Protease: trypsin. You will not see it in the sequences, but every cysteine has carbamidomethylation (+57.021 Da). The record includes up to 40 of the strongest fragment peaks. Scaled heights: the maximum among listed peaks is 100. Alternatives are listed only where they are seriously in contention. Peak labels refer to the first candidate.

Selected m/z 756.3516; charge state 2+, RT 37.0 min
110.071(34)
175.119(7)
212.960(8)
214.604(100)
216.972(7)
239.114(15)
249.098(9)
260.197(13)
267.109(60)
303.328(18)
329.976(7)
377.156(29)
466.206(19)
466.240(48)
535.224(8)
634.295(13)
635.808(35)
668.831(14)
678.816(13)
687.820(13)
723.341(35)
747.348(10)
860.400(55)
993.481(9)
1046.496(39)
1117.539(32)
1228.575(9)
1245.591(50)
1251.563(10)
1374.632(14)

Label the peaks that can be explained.
y1 (175.119); y4 (466.240); y7 (723.341); y10 (1046.496); y11 (1117.539); y12 (1245.591); y13 (1374.632); y13++ (687.820); b2 (267.109); b4 (466.206); b8 (860.400); y12-NH3 (1228.575); y13-H2O++ (678.816); b2-H2O (249.098); b3-H2O (377.156); b5-H2O (535.224); b6-H2O (634.295); a2 (239.114); prec-H2O++ (747.348); imm H (110.071)

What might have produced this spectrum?
1. HEQASVHAADGYAR [99%]

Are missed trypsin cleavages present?
Missed sites: 0.

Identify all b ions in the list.
b2, b4 and b8.

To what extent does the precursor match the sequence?
We calculate m/z 756.3529, so the error is -1.8 ppm.